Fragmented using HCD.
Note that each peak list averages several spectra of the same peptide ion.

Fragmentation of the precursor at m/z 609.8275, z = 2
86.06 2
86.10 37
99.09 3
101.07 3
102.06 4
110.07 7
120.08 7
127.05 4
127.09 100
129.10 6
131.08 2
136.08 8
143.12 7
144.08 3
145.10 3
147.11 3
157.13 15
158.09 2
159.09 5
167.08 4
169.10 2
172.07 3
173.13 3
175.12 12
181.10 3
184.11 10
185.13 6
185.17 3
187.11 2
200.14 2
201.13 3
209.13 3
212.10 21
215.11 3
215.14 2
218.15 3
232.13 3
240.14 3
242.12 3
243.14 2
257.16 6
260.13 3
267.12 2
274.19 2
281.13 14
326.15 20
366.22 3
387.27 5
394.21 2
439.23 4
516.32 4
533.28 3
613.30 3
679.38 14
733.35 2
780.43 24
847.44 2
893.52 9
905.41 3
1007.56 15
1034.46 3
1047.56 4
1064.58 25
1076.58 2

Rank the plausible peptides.
(cam)-PGNLTYEIVR, secure

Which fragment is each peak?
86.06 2 n/a
86.10 37 imm L/I
99.09 3 n/a
101.07 3 n/a
102.06 4 imm E
110.07 7 n/a
120.08 7 n/a
127.05 4 n/a
127.09 100 a1
129.10 6 n/a
131.08 2 n/a
136.08 8 imm Y
143.12 7 n/a
144.08 3 internal GN-28
145.10 3 n/a
147.11 3 n/a
157.13 15 n/a
158.09 2 y1-17
159.09 5 n/a
167.08 4 n/a
169.10 2 n/a
172.07 3 internal GN
173.13 3 n/a
175.12 12 y1
181.10 3 n/a
184.11 10 a2
185.13 6 n/a
185.17 3 n/a
187.11 2 n/a
200.14 2 n/a
201.13 3 n/a
209.13 3 n/a
212.10 21 b2
215.11 3 n/a
215.14 2 internal LT
218.15 3 n/a
232.13 3 n/a
240.14 3 n/a
242.12 3 n/a
243.14 2 internal EI
257.16 6 y2-17
260.13 3 n/a
267.12 2 n/a
274.19 2 y2
281.13 14 n/a
326.15 20 b3
366.22 3 n/a
387.27 5 y3
394.21 2 n/a
439.23 4 b4
516.32 4 y4
533.28 3 n/a
613.30 3 n/a
679.38 14 y5
733.35 2 n/a
780.43 24 y6
847.44 2 n/a
893.52 9 y7
905.41 3 n/a
1007.56 15 y8
1034.46 3 n/a
1047.56 4 y9-17
1064.58 25 y9
1076.58 2 n/a

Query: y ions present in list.
y1, y2, y3, y4, y5, y6, y7, y8 and y9.

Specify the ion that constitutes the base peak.
At m/z 127.09 the ion is a1, which denotes the first residue (P), charge 1+, minus CO.

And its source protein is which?
L-threonine dehydratase catabolic TdcB (tdcB, P0AGF6), residues 243 to 252.